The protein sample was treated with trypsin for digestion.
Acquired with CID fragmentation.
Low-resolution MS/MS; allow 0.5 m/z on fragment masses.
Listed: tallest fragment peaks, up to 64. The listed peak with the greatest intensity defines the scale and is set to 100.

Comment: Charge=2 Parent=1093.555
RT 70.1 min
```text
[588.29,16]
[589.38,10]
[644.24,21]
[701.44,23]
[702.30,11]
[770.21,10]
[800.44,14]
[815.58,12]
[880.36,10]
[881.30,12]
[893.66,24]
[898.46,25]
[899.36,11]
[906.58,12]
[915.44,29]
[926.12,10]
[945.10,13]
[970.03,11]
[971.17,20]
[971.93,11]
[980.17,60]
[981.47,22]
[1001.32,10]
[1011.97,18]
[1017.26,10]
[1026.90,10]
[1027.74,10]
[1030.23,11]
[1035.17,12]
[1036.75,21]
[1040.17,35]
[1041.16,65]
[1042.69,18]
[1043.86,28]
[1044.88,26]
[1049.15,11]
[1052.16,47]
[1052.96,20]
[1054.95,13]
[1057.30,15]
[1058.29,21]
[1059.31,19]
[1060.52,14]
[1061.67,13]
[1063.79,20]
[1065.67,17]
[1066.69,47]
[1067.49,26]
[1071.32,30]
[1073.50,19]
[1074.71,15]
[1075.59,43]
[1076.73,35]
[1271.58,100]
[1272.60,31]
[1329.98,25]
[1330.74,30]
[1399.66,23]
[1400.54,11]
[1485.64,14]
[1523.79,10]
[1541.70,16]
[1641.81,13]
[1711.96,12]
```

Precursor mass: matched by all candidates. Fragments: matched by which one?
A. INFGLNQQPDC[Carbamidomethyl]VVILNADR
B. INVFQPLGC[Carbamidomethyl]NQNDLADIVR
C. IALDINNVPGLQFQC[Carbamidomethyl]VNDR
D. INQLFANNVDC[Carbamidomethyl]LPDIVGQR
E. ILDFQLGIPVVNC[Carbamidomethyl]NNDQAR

(A)
Matched b and y fragment ions: 14 for A, 5 for B, 5 for C, 5 for D and 4 for E.

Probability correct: 0.99
Fragment annotation:
| m/z | ion |
|---|---|
| 588.29 | y5 |
| 701.44 | y6 |
| 702.30 | y6 iso1 |
| 770.21 | b7-NH3 |
| 800.44 | y7 |
| 898.46 | b8-NH3 |
| 906.58 | y16++ |
| 915.44 | b8 |
| 980.17 | y17++ |
| 1271.58 | y11 |
| 1272.60 | y11 iso1 |
| 1399.66 | y12 |
| 1400.54 | y12 iso1 |
| 1485.64 | b13 |
| 1641.81 | y14 |
| 1711.96 | b15 |